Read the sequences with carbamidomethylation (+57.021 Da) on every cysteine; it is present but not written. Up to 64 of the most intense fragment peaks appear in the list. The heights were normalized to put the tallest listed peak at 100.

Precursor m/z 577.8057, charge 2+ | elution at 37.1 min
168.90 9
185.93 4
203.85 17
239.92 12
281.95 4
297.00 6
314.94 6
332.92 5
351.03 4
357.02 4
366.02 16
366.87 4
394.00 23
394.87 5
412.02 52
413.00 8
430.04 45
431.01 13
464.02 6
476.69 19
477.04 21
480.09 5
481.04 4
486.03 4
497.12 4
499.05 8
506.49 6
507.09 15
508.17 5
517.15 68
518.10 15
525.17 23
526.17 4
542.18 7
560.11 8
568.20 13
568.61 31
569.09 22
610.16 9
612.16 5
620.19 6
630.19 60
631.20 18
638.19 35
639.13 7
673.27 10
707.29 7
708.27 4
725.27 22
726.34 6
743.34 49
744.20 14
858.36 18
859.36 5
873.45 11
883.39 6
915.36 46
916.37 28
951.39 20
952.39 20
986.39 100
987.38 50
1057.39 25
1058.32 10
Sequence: PAAGDILSPEGK (99%)
Modifications: none; Chemical formula: C50H83N13O18; Theoretical neutral mass: 1153.5979 Da; Precursor mass error: -0.9 ppm; Matched intensity: 79%; Cleavages seen: 10 of 11; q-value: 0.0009; Neutral mass: 1153.597 Da; Order taken from the database: G11-K12
What each peak is: b2 (168.90) | y2-H2O (185.93) | b3 (239.92) | b4 (297.00) | y3 (332.92) | b5-H2O (394.00) | b5-H2O isotope (394.87) | b5 (412.02) | b5 isotope (413.00) | y4 (430.04) | y4 isotope (431.01) | a6 (497.12) | y5-H2O (499.05) | b6-H2O (507.09) | y5 (517.15) | y5 isotope (518.10) | b6 (525.17) | b6 isotope (526.17) | prec-H2O++ (568.61) | y6-H2O (612.16) | b7-H2O (620.19) | y6 (630.19) | y6 isotope (631.20) | b7 (638.19) | b7 isotope (639.13) | b8-H2O (707.29) | b8 (725.27) | y7 (743.34) | y7 isotope (744.20) | y8 (858.36) | y8 isotope (859.36) | y9 (915.36) | y9 isotope (916.37) | b10 (951.39) | y10 (986.39) | y10 isotope (987.38) | y11 (1057.39) | y11 isotope (1058.32)

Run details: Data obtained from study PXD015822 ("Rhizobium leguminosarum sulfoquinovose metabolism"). Sample organism: Rhizobium cf. leguminosarum. Cleavage enzyme: trypsin. The peptide ions were fragmented by CID; the mass spectrometer was LTQ Orbitrap Elite. MS2 resolution: low (0.5 m/z tolerance).